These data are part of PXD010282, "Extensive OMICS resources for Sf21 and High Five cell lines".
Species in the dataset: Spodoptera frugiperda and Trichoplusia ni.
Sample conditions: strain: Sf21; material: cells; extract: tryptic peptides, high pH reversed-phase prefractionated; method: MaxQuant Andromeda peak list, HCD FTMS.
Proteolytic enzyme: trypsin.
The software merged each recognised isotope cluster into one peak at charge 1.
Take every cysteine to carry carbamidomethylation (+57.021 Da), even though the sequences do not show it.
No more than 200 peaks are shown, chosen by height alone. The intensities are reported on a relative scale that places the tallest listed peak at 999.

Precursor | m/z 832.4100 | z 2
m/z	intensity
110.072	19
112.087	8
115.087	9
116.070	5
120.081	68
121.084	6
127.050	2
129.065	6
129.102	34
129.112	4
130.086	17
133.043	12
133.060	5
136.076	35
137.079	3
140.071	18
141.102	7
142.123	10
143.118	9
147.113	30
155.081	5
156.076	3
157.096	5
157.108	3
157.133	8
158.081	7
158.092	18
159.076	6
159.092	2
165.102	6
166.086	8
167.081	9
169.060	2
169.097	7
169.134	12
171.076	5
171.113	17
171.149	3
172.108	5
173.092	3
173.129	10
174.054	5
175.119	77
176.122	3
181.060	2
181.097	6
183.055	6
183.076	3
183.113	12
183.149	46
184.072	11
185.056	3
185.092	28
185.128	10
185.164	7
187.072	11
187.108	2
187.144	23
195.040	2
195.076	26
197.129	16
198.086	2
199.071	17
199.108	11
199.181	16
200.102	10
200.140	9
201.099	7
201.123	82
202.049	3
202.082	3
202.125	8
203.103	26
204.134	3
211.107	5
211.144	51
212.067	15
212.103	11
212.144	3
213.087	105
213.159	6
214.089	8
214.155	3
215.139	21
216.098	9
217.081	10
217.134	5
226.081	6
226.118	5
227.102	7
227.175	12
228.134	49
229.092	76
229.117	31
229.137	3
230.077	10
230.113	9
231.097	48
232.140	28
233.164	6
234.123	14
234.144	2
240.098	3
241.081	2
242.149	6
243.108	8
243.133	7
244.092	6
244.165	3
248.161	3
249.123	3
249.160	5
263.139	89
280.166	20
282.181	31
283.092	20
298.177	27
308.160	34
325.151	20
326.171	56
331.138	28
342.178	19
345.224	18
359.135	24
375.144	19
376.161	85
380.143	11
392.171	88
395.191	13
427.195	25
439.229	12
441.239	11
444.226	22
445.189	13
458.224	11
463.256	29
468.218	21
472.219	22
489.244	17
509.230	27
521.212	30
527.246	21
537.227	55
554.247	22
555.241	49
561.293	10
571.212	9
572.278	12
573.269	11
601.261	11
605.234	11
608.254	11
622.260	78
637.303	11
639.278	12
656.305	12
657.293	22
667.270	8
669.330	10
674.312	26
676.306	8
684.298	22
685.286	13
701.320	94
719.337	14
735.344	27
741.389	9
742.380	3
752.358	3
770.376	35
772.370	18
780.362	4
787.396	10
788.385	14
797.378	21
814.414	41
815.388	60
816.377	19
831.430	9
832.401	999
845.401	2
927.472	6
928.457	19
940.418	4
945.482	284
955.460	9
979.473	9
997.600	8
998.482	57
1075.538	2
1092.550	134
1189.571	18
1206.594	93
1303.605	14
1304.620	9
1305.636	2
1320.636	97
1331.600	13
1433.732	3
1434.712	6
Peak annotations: 112.087 -> R-NH3 immonium, 120.081 -> F immonium, 121.084 -> F immonium isotope, 129.112 -> R immonium, 133.043 -> C(cam) immonium, 157.108 -> y1-H2O, 158.092 -> y1-NH3, 175.119 -> y1, 176.122 -> y1 isotope, 183.149 -> internal-LP-CO, 187.144 -> internal-TI-CO, 197.129 -> internal-TI-H2O, 200.140 -> internal-IN-CO, 201.099 -> internal-NN-CO, 203.103 -> a2, 211.144 -> internal-LP, 213.087 -> b2-H2O, 214.089 -> b2-H2O isotope, 215.139 -> internal-TI, 228.134 -> internal-IN, 229.092 -> internal-NN, 229.137 -> internal-IN isotope, 231.097 -> b2, 232.140 -> y2, 326.171 -> b3-H2O, 342.178 -> internal-INN, 375.144 -> y3-NH3, 376.161 -> internal-NNF, 392.171 -> y3, 458.224 -> b4, 489.244 -> internal-INNF, 521.212 -> y4, 555.241 -> b5-NH3, 601.261 -> internal-PITEC, 605.234 -> y5-NH3, 622.260 -> y5, 701.320 -> b6-H2O, 719.337 -> b6, 735.344 -> y6, 814.414 -> b7-H2O, 815.388 -> b7-NH3, 927.472 -> y8-H2O, 928.457 -> y8-NH3, 945.482 -> y8, 1092.550 -> y9, 1189.571 -> y10-NH3, 1206.594 -> y10, 1303.605 -> y11-NH3, 1304.620 -> y11-NH3 isotope, 1320.636 -> y11, 1433.732 -> y12
Peptide call: ETINNFLPITECGR
Chance of being right: 0.99
Mods: only the fixed ones
Calculated monoisotopic mass: 1662.8036 Da
Cleavages seen: 11 of 13
Residues whose order the peaks leave open: E1-T2, L7-P8